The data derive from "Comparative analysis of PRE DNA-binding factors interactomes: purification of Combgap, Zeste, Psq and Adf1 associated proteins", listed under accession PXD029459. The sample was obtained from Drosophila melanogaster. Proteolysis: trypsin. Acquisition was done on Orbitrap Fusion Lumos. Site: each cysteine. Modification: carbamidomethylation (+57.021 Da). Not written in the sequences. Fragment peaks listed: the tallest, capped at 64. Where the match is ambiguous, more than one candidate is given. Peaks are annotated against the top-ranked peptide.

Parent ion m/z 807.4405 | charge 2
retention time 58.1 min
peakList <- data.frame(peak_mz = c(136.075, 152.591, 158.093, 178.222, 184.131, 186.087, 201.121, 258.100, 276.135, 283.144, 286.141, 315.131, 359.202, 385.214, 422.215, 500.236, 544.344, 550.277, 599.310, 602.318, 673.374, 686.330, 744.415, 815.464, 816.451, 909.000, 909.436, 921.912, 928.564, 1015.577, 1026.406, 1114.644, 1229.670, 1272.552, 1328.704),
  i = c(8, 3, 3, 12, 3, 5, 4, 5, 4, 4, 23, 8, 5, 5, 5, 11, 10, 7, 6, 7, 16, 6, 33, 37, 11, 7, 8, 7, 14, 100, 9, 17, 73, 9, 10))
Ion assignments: 544.344 = y5, 744.415 = y7, 815.464 = y8, 928.564 = y9, 1015.577 = y10, 1114.644 = y11, 1229.670 = y12, 286.141 = b3, 385.214 = b4, 500.236 = b5, 599.310 = b6, 686.330 = b7, 158.093 = internal GQ-CO, 186.087 = internal GQ, 315.131 = internal EGQ
Proposed sequence: GDLVDVSLAAEGQIVK
Probability: 0.99
Modified residues: none | Molecular formula: C70H120N18O25 | Calculated mass: 1612.8672 Da | Precursor error: -0.5 ppm | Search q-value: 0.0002 | Order not shown by the fragments: G1-L3, A10-E11, G12-K16